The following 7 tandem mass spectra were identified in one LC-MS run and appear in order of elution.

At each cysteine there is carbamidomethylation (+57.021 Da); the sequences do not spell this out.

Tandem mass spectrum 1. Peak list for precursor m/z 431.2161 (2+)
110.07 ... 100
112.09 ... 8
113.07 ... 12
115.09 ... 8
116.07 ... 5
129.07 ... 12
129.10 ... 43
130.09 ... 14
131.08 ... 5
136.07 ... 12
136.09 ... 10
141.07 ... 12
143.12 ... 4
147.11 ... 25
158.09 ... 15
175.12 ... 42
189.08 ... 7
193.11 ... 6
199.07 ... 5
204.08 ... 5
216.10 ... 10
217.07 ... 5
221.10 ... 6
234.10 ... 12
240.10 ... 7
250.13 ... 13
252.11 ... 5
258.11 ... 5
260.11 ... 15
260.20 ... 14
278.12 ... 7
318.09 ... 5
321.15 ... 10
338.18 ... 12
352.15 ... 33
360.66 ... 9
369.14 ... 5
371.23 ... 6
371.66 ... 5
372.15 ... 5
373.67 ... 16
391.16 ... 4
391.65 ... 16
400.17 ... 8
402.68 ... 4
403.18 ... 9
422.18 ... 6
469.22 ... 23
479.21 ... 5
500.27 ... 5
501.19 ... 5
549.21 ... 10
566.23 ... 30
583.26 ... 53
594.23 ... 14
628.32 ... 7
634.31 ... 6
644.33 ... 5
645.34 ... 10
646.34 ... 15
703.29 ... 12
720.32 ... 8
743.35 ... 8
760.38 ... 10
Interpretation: TNEQELK (90%)
Matched peaks:
110.07 ... 100 unknown
112.09 ... 8 unknown
113.07 ... 12 unknown
115.09 ... 8 unknown
116.07 ... 5 unknown
129.07 ... 12 unknown
129.10 ... 43 y1-H2O
130.09 ... 14 y1-NH3
131.08 ... 5 unknown
136.07 ... 12 unknown
136.09 ... 10 unknown
141.07 ... 12 unknown
143.12 ... 4 unknown
147.11 ... 25 y1
158.09 ... 15 unknown
175.12 ... 42 unknown
189.08 ... 7 unknown
193.11 ... 6 unknown
199.07 ... 5 b2-NH3
204.08 ... 5 unknown
216.10 ... 10 b2
217.07 ... 5 unknown
221.10 ... 6 unknown
234.10 ... 12 unknown
240.10 ... 7 unknown
250.13 ... 13 unknown
252.11 ... 5 unknown
258.11 ... 5 unknown
260.11 ... 15 unknown
260.20 ... 14 y2
278.12 ... 7 unknown
318.09 ... 5 unknown
321.15 ... 10 unknown
338.18 ... 12 unknown
352.15 ... 33 unknown
360.66 ... 9 unknown
369.14 ... 5 unknown
371.23 ... 6 y3-H2O
371.66 ... 5 unknown
372.15 ... 5 unknown
373.67 ... 16 unknown
391.16 ... 4 unknown
391.65 ... 16 unknown
400.17 ... 8 unknown
402.68 ... 4 unknown
403.18 ... 9 unknown
422.18 ... 6 unknown
469.22 ... 23 unknown
479.21 ... 5 unknown
500.27 ... 5 y4-NH3
501.19 ... 5 unknown
549.21 ... 10 unknown
566.23 ... 30 unknown
583.26 ... 53 unknown
594.23 ... 14 unknown
628.32 ... 7 y5-H2O
634.31 ... 6 unknown
644.33 ... 5 unknown
645.34 ... 10 unknown
646.34 ... 15 y5
703.29 ... 12 unknown
720.32 ... 8 unknown
743.35 ... 8 y6-NH3
760.38 ... 10 y6

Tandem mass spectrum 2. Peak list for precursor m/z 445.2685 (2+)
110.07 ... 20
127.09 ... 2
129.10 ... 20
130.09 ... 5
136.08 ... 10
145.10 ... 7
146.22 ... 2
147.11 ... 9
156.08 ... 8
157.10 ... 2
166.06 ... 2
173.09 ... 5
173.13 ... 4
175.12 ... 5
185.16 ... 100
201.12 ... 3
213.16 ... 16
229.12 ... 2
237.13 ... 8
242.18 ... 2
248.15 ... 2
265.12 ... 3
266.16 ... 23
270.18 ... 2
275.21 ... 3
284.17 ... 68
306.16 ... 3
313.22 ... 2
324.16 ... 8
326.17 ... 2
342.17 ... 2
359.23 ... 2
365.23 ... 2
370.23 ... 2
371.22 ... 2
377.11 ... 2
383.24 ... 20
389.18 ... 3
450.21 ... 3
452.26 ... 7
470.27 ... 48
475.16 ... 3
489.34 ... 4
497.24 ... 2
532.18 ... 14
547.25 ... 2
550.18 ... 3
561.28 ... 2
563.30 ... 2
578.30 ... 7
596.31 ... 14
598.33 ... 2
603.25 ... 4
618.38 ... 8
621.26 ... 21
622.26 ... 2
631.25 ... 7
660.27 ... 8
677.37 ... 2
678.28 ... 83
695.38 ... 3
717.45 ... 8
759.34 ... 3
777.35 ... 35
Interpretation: ATVETLKK (90%)
Matched peaks:
110.07 ... 20 unknown
127.09 ... 2 unknown
129.10 ... 20 y1-H2O
130.09 ... 5 y1-NH3
136.08 ... 10 unknown
145.10 ... 7 a2
146.22 ... 2 unknown
147.11 ... 9 y1
156.08 ... 8 unknown
157.10 ... 2 unknown
166.06 ... 2 unknown
173.09 ... 5 b2
173.13 ... 4 unknown
175.12 ... 5 unknown
185.16 ... 100 unknown
201.12 ... 3 unknown
213.16 ... 16 unknown
229.12 ... 2 unknown
237.13 ... 8 unknown
242.18 ... 2 unknown
248.15 ... 2 unknown
265.12 ... 3 unknown
266.16 ... 23 unknown
270.18 ... 2 unknown
275.21 ... 3 y2
284.17 ... 68 unknown
306.16 ... 3 unknown
313.22 ... 2 unknown
324.16 ... 8 unknown
326.17 ... 2 unknown
342.17 ... 2 unknown
359.23 ... 2 y6^2
365.23 ... 2 unknown
370.23 ... 2 unknown
371.22 ... 2 unknown
377.11 ... 2 unknown
383.24 ... 20 unknown
389.18 ... 3 unknown
450.21 ... 3 unknown
452.26 ... 7 unknown
470.27 ... 48 unknown
475.16 ... 3 unknown
489.34 ... 4 y4
497.24 ... 2 unknown
532.18 ... 14 unknown
547.25 ... 2 unknown
550.18 ... 3 unknown
561.28 ... 2 unknown
563.30 ... 2 unknown
578.30 ... 7 unknown
596.31 ... 14 unknown
598.33 ... 2 unknown
603.25 ... 4 unknown
618.38 ... 8 y5
621.26 ... 21 unknown
622.26 ... 2 unknown
631.25 ... 7 unknown
660.27 ... 8 unknown
677.37 ... 2 unknown
678.28 ... 83 unknown
695.38 ... 3 unknown
717.45 ... 8 y6
759.34 ... 3 unknown
777.35 ... 35 unknown

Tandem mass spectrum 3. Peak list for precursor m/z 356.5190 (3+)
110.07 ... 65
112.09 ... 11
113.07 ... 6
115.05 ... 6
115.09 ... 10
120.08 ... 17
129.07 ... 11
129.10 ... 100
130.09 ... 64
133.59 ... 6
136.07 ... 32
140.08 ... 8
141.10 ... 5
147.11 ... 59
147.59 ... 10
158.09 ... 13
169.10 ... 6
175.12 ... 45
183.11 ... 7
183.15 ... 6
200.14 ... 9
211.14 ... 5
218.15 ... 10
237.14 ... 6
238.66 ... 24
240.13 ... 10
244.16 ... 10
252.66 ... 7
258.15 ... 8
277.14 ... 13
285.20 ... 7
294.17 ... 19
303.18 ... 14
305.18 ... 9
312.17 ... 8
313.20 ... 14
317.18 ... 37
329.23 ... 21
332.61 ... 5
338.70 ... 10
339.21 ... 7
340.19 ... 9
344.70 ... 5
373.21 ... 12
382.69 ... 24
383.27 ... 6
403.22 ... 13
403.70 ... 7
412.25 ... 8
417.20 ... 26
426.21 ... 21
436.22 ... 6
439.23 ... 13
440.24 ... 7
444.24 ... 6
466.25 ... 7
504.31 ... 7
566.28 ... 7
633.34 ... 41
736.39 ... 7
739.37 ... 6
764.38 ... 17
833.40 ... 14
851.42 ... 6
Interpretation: TNLTGHAPEK (90%)
Matched peaks:
110.07 ... 65 imm. H
112.09 ... 11 unknown
113.07 ... 6 unknown
115.05 ... 6 unknown
115.09 ... 10 unknown
120.08 ... 17 unknown
129.07 ... 11 unknown
129.10 ... 100 y1-H2O
130.09 ... 64 y1-NH3
133.59 ... 6 unknown
136.07 ... 32 unknown
140.08 ... 8 unknown
141.10 ... 5 unknown
147.11 ... 59 y1
147.59 ... 10 unknown
158.09 ... 13 unknown
169.10 ... 6 unknown
175.12 ... 45 unknown
183.11 ... 7 unknown
183.15 ... 6 unknown
200.14 ... 9 unknown
211.14 ... 5 unknown
218.15 ... 10 unknown
237.14 ... 6 unknown
238.66 ... 24 unknown
240.13 ... 10 unknown
244.16 ... 10 unknown
252.66 ... 7 unknown
258.15 ... 8 y2-H2O
277.14 ... 13 unknown
285.20 ... 7 unknown
294.17 ... 19 unknown
303.18 ... 14 unknown
305.18 ... 9 unknown
312.17 ... 8 unknown
313.20 ... 14 unknown
317.18 ... 37 unknown
329.23 ... 21 unknown
332.61 ... 5 unknown
338.70 ... 10 unknown
339.21 ... 7 unknown
340.19 ... 9 unknown
344.70 ... 5 unknown
373.21 ... 12 y3
382.69 ... 24 unknown
383.27 ... 6 unknown
403.22 ... 13 unknown
403.70 ... 7 unknown
412.25 ... 8 unknown
417.20 ... 26 unknown
426.21 ... 21 unknown
436.22 ... 6 unknown
439.23 ... 13 unknown
440.24 ... 7 unknown
444.24 ... 6 y4
466.25 ... 7 unknown
504.31 ... 7 unknown
566.28 ... 7 unknown
633.34 ... 41 unknown
736.39 ... 7 unknown
739.37 ... 6 y7
764.38 ... 17 unknown
833.40 ... 14 unknown
851.42 ... 6 unknown

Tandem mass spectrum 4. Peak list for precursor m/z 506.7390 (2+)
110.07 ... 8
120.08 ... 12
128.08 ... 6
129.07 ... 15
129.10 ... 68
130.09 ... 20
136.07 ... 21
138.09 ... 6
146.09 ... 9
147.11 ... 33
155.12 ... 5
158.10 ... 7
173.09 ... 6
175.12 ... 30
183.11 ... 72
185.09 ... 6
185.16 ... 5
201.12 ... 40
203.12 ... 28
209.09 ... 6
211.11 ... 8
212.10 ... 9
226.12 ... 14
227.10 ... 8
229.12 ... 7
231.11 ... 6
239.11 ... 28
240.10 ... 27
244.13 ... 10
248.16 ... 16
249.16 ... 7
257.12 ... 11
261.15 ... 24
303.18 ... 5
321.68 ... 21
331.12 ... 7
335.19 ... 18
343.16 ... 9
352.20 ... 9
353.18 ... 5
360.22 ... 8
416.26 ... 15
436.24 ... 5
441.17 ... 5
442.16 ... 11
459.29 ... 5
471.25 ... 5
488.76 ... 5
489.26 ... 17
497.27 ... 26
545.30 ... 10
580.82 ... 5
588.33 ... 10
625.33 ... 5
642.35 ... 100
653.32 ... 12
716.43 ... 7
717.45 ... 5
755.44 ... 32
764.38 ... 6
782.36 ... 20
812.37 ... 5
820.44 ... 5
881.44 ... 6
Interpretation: MVEYISDR (90%)
Matched peaks:
110.07 ... 8 unknown
120.08 ... 12 unknown
128.08 ... 6 unknown
129.07 ... 15 unknown
129.10 ... 68 unknown
130.09 ... 20 unknown
136.07 ... 21 imm. Y
138.09 ... 6 unknown
146.09 ... 9 unknown
147.11 ... 33 unknown
155.12 ... 5 unknown
158.10 ... 7 unknown
173.09 ... 6 unknown
175.12 ... 30 y1
183.11 ... 72 unknown
185.09 ... 6 unknown
185.16 ... 5 unknown
201.12 ... 40 unknown
203.12 ... 28 a2
209.09 ... 6 unknown
211.11 ... 8 unknown
212.10 ... 9 unknown
226.12 ... 14 unknown
227.10 ... 8 unknown
229.12 ... 7 unknown
231.11 ... 6 b2
239.11 ... 28 unknown
240.10 ... 27 unknown
244.13 ... 10 unknown
248.16 ... 16 unknown
249.16 ... 7 unknown
257.12 ... 11 unknown
261.15 ... 24 unknown
303.18 ... 5 unknown
321.68 ... 21 unknown
331.12 ... 7 unknown
335.19 ... 18 unknown
343.16 ... 9 unknown
352.20 ... 9 unknown
353.18 ... 5 unknown
360.22 ... 8 unknown
416.26 ... 15 unknown
436.24 ... 5 unknown
441.17 ... 5 unknown
442.16 ... 11 unknown
459.29 ... 5 unknown
471.25 ... 5 unknown
488.76 ... 5 unknown
489.26 ... 17 unknown
497.27 ... 26 unknown
545.30 ... 10 unknown
580.82 ... 5 unknown
588.33 ... 10 unknown
625.33 ... 5 unknown
642.35 ... 100 unknown
653.32 ... 12 y5
716.43 ... 7 unknown
717.45 ... 5 unknown
755.44 ... 32 unknown
764.38 ... 6 unknown
782.36 ... 20 y6
812.37 ... 5 unknown
820.44 ... 5 unknown
881.44 ... 6 y7
Probably co-isolated: QQLPEIQR/2 at m/z 506.28, with b2 257.12, y2 303.18, y3 416.26, y4 545.30, y5 642.35, y6 755.44

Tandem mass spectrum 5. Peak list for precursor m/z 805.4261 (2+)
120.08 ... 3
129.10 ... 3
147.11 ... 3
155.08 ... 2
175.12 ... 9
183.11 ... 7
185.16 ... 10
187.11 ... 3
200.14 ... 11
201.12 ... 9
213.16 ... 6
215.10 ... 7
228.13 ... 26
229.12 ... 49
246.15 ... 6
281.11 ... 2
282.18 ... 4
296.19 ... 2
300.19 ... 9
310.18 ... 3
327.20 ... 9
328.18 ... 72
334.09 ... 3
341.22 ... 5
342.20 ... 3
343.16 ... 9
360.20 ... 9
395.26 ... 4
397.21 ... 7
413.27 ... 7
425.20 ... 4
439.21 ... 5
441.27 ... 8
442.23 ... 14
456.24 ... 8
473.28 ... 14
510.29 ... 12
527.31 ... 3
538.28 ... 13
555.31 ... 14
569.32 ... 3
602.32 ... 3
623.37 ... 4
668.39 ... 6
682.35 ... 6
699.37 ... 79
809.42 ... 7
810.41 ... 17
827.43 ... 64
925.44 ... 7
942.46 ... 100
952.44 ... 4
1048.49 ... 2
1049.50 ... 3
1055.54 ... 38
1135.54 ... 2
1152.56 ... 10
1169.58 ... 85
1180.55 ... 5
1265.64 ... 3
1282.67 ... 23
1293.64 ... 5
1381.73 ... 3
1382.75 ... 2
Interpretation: IDVINIDQPELNAR (99%)
Matched peaks:
120.08 ... 3 unknown
129.10 ... 3 unknown
147.11 ... 3 unknown
155.08 ... 2 unknown
175.12 ... 9 y1
183.11 ... 7 unknown
185.16 ... 10 int. VI-CO
187.11 ... 3 int. DV-CO
200.14 ... 11 int. IN-CO
201.12 ... 9 a2
213.16 ... 6 int. VI
215.10 ... 7 int. DV
228.13 ... 26 int. IN
229.12 ... 49 b2
246.15 ... 6 y2
281.11 ... 2 unknown
282.18 ... 4 unknown
296.19 ... 2 unknown
300.19 ... 9 a3
310.18 ... 3 b3-H2O
327.20 ... 9 int. VIN
328.18 ... 72 b3
334.09 ... 3 unknown
341.22 ... 5 int. INI
342.20 ... 3 unknown
343.16 ... 9 unknown
360.20 ... 9 y3
395.26 ... 4 unknown
397.21 ... 7 unknown
413.27 ... 7 a4
425.20 ... 4 unknown
439.21 ... 5 unknown
441.27 ... 8 b4
442.23 ... 14 int. DVIN
456.24 ... 8 int. INID
473.28 ... 14 y4
510.29 ... 12 unknown
527.31 ... 3 a5
538.28 ... 13 b5-NH3
555.31 ... 14 b5
569.32 ... 3 unknown
602.32 ... 3 y5
623.37 ... 4 unknown
668.39 ... 6 b6
682.35 ... 6 y6-NH3
699.37 ... 79 y6
809.42 ... 7 y7-H2O
810.41 ... 17 y7-NH3
827.43 ... 64 y7
925.44 ... 7 unknown
942.46 ... 100 y8
952.44 ... 4 unknown
1048.49 ... 2 unknown
1049.50 ... 3 unknown
1055.54 ... 38 y9
1135.54 ... 2 unknown
1152.56 ... 10 y10-NH3
1169.58 ... 85 y10
1180.55 ... 5 unknown
1265.64 ... 3 y11-NH3
1282.67 ... 23 y11
1293.64 ... 5 unknown
1381.73 ... 3 y12
1382.75 ... 2 unknown

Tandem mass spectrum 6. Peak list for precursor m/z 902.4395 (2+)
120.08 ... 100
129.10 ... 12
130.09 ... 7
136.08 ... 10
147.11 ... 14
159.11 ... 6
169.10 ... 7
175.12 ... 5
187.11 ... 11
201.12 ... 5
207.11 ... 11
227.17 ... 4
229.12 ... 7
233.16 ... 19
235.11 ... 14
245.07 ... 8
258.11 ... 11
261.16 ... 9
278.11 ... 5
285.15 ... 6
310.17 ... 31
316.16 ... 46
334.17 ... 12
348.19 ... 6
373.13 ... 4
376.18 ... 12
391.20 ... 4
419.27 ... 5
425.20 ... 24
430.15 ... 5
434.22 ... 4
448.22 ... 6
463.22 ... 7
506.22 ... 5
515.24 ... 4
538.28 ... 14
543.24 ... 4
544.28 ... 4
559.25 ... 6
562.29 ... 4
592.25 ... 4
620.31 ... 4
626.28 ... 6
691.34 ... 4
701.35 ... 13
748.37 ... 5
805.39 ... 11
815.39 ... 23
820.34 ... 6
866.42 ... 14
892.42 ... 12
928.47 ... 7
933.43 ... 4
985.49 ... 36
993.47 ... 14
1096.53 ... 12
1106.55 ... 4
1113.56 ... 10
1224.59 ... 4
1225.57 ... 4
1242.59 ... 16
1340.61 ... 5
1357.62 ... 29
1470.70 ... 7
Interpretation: VSFLDEQGINYIDYK (99%)
Matched peaks:
120.08 ... 100 imm. F
129.10 ... 12 y1-H2O
130.09 ... 7 y1-NH3
136.08 ... 10 imm. Y
147.11 ... 14 y1
159.11 ... 6 a2
169.10 ... 7 b2-H2O
175.12 ... 5 unknown
187.11 ... 11 b2
201.12 ... 5 int. LD-CO
207.11 ... 11 int. SF-CO
227.17 ... 4 unknown
229.12 ... 7 int. LD
233.16 ... 19 int. FL-CO
235.11 ... 14 int. SF
245.07 ... 8 int. DE
258.11 ... 11 int. EQ
261.16 ... 9 int. FL
278.11 ... 5 int. NY
285.15 ... 6 int. GIN
310.17 ... 31 y2
316.16 ... 46 b3-H2O
334.17 ... 12 b3
348.19 ... 6 int. SFL
373.13 ... 4 int. DEQ
376.18 ... 12 int. FLD
391.20 ... 4 int. INY
419.27 ... 5 unknown
425.20 ... 24 y3
430.15 ... 5 int. DEQG
434.22 ... 4 unknown
448.22 ... 6 int. GINY
463.22 ... 7 int. SFLD
506.22 ... 5 int. NYID
515.24 ... 4 unknown
538.28 ... 14 y4
543.24 ... 4 unknown
544.28 ... 4 b5-H2O
559.25 ... 6 unknown
562.29 ... 4 b5
592.25 ... 4 unknown
620.31 ... 4 unknown
626.28 ... 6 unknown
691.34 ... 4 unknown
701.35 ... 13 y5
748.37 ... 5 unknown
805.39 ... 11 unknown
815.39 ... 23 y6
820.34 ... 6 unknown
866.42 ... 14 unknown
892.42 ... 12 unknown
928.47 ... 7 y7
933.43 ... 4 unknown
985.49 ... 36 y8
993.47 ... 14 unknown
1096.53 ... 12 y9-NH3
1106.55 ... 4 unknown
1113.56 ... 10 y9
1224.59 ... 4 unknown
1225.57 ... 4 y10-NH3
1242.59 ... 16 y10
1340.61 ... 5 unknown
1357.62 ... 29 y11
1470.70 ... 7 y12

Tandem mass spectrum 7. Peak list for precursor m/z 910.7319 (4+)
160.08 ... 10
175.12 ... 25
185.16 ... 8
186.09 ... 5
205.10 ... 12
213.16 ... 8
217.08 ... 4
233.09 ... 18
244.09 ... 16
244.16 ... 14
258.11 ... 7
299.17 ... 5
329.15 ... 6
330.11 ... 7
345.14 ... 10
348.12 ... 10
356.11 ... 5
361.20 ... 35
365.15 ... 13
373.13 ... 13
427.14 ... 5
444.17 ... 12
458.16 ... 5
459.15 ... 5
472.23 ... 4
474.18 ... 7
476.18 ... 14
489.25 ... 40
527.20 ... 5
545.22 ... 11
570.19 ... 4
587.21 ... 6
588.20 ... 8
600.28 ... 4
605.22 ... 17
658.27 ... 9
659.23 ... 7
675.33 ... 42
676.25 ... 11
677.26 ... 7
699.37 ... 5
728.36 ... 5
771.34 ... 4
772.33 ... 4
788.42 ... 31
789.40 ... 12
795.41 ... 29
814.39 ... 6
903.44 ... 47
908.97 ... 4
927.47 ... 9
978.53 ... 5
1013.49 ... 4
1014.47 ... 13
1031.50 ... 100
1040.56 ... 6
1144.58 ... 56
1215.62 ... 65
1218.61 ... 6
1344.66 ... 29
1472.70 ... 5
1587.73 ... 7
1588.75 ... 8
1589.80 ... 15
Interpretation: IVSGENVDIIVGNSLELANIPEGTNIHNIELQPK (90%)
Matched peaks:
160.08 ... 10 unknown
175.12 ... 25 unknown
185.16 ... 8 a2
186.09 ... 5 unknown
205.10 ... 12 unknown
213.16 ... 8 b2
217.08 ... 4 unknown
233.09 ... 18 unknown
244.09 ... 16 unknown
244.16 ... 14 y2
258.11 ... 7 unknown
299.17 ... 5 unknown
329.15 ... 6 unknown
330.11 ... 7 unknown
345.14 ... 10 unknown
348.12 ... 10 unknown
356.11 ... 5 unknown
361.20 ... 35 unknown
365.15 ... 13 unknown
373.13 ... 13 unknown
427.14 ... 5 unknown
444.17 ... 12 unknown
458.16 ... 5 unknown
459.15 ... 5 unknown
472.23 ... 4 unknown
474.18 ... 7 unknown
476.18 ... 14 unknown
489.25 ... 40 unknown
527.20 ... 5 unknown
545.22 ... 11 unknown
570.19 ... 4 unknown
587.21 ... 6 unknown
588.20 ... 8 unknown
600.28 ... 4 unknown
605.22 ... 17 unknown
658.27 ... 9 unknown
659.23 ... 7 unknown
675.33 ... 42 unknown
676.25 ... 11 unknown
677.26 ... 7 unknown
699.37 ... 5 b7
728.36 ... 5 unknown
771.34 ... 4 unknown
772.33 ... 4 unknown
788.42 ... 31 unknown
789.40 ... 12 unknown
795.41 ... 29 y14^2
814.39 ... 6 b8
903.44 ... 47 unknown
908.97 ... 4 y16^2
927.47 ... 9 b9
978.53 ... 5 y8
1013.49 ... 4 unknown
1014.47 ... 13 unknown
1031.50 ... 100 unknown
1040.56 ... 6 b10
1144.58 ... 56 unknown
1215.62 ... 65 unknown
1218.61 ... 6 unknown
1344.66 ... 29 unknown
1472.70 ... 5 unknown
1587.73 ... 7 unknown
1588.75 ... 8 unknown
1589.80 ... 15 y14
Probably co-isolated: MTDQEAIQDLWQWR/2 at m/z 910.42, with y1 175.12, b2 233.09, b3 348.12, y2 361.20, b4 476.18, y3 489.25, b5 605.22, y4 675.33, y5 788.42, y6 903.44, y7 1031.50, y8 1144.58, y9 1215.62, y10 1344.66

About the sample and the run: Cleaved with trypsin. Instrument: Orbitrap Exploris 480; fragmentation: HCD.